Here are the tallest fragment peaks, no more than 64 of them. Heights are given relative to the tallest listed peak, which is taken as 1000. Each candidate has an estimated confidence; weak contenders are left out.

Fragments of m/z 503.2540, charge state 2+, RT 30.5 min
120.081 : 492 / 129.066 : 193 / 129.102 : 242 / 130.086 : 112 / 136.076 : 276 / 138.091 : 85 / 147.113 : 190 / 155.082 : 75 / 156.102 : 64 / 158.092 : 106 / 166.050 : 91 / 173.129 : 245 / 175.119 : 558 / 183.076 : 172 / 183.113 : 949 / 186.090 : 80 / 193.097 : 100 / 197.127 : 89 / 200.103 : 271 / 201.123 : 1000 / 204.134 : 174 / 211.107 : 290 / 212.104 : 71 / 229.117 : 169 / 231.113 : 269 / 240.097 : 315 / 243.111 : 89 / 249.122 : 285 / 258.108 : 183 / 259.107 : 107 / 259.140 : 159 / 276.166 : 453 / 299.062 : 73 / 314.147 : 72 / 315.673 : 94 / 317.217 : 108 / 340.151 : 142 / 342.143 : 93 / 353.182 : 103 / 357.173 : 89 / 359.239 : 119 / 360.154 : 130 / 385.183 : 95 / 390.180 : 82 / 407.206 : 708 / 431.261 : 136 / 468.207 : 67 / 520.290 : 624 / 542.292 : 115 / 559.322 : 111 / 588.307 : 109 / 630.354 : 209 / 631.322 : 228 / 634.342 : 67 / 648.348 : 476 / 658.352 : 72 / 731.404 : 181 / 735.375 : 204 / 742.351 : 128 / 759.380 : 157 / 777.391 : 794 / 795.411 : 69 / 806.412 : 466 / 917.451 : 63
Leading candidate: EVEQLMTR, probability 99%
PTMs: none
Chemical formula: C41H72N12O15S
Monoisotopic mass: 1004.4961 Da
Precursor error: -2.6 ppm
Share of listed intensity explained: 47%
Bond coverage: 6 of 7
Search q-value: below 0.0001
Protein match: IQ motif and ankyrin repeat domain-containing protein 1 (Iqank1, Q3TYL0)
Location: 157-164
Taxon: Mus musculus
Neutral mass: 1004.493 Da
Assignments: 158.092: y1-NH3, 175.119: y1, 201.123: a2, 211.107: b2-H2O, 229.117: b2, 240.097: internal EQ-H2O, 258.108: internal EQ, 259.140: y2-NH3, 276.166: y2, 315.673: y5-H2O++, 340.151: b3-H2O, 357.173: internal VEQ, 390.180: y3-NH3, 407.206: y3, 468.207: b4-H2O, 520.290: y4, 631.322: y5-NH3, 648.348: y5, 759.380: y6-H2O, 777.391: y6

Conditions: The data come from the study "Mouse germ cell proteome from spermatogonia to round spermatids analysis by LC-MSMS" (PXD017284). Sample origin: Mus musculus. The proteins were cleaved with trypsin. Spectra were acquired by HCD fragmentation; the instrument was Q Exactive HF.